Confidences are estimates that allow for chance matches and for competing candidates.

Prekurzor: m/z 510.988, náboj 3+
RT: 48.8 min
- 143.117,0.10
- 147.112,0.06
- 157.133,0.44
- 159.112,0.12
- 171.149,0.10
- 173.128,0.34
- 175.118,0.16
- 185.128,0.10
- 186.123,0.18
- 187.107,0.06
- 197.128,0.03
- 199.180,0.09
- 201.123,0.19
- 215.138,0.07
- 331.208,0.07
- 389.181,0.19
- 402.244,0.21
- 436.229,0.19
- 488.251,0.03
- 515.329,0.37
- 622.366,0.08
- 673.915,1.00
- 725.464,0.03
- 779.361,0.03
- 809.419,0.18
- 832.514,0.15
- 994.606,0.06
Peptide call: ALPVRPATPILAGVR - almost certain, 99%
Mods: none; Calculated mass: 1529.9406 Da; Matched intensity: 55%; Measured neutral mass: 1529.942 Da
Identified fragments: 175.118 (y1); 331.208 (y3); 402.244 (y4); 515.329 (y5); 725.464 (y7); 994.606 (y10); 673.915 (y13(2+)); 185.128 (b2); 157.133 (a2); 197.128 (internal PV); 622.366 (internal PVRPAT)

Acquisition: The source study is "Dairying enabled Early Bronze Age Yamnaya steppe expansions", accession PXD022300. Proteolysis was carried out with trypsin. Instrument used: Q Exactive HF.